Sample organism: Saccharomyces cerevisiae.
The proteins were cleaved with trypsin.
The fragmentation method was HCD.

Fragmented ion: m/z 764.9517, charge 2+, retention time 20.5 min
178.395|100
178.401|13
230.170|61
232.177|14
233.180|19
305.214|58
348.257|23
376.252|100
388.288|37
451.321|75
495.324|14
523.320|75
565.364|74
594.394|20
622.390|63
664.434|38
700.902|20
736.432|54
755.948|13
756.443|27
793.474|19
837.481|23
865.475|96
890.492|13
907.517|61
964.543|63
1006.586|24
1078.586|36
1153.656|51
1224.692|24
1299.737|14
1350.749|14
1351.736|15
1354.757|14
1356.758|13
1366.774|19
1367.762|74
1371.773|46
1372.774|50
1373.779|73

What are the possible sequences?
[+304.2071]-AFVNEVNK[+304.2071] (confidence 0.99)

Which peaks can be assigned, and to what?
376.252: b(1)
865.475: b(5)
451.321: y(1)
523.320: b(2)
565.364: y(2)
622.390: b(3)
964.543: b(6)
907.517: y(5)
305.214: cleaved tag
736.432: b(4)
1153.656: y(7)
664.434: y(3)
1078.586: b(7)
756.443: prec-NH3++
1006.586: y(6)
837.481: a(5)
348.257: a(1)
594.394: a(3)
793.474: y(4)
495.324: a(2)
890.492: y(5)-NH3
755.948: prec-H2O++

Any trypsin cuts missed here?
No missed sites.